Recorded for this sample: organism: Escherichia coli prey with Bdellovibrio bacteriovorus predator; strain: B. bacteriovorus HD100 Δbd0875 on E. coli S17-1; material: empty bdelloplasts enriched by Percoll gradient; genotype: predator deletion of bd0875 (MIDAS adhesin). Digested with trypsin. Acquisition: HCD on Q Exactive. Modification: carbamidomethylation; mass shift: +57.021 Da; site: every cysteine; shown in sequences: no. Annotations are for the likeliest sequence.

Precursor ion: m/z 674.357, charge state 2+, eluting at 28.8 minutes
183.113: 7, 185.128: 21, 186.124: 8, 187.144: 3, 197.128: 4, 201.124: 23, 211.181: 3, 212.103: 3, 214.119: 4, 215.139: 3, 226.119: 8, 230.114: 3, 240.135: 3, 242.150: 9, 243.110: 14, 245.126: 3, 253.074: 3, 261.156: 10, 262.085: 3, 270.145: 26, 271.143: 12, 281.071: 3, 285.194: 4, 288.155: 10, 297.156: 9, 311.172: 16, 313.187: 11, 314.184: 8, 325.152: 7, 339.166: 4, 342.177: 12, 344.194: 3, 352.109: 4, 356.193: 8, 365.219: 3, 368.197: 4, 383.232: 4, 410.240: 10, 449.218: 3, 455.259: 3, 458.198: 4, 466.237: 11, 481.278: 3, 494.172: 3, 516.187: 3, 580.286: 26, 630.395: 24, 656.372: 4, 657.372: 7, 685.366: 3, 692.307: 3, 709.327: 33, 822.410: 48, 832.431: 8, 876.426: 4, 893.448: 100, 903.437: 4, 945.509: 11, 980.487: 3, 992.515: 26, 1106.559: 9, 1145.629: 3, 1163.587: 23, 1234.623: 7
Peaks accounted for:
* 466.237 = y4
* 580.286 = y5 +N
* 709.327 = y6 +E
* 822.410 = y7 +L
* 893.448 = y8 +A
* 992.515 = y9 +V
* 1106.559 = y10 +N
* 1163.587 = y11 +G
* 1234.623 = y12 +A
* 185.128 = b2 +LA
* 242.150 = b3 +G
* 356.193 = b4 +N
* 455.259 = b5 +V
* 449.218 = y4-NH3
* 692.307 = y6-NH3
* 876.426 = y8-NH3
* 339.166 = b4-NH3
* 186.124 = internal NV-CO
* 214.119 = internal NV
* 243.110 = internal AGN
* 342.177 = internal AGNV
Match: LAGNVALENSGFR, 0.99
Molecular formula: C58H94N18O19 | Share of listed intensity explained: 56% | Cleavages seen: 9 of 12 | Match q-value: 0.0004 | Measured neutral mass: 1346.699 Da | Termini: one end was not made by the enzyme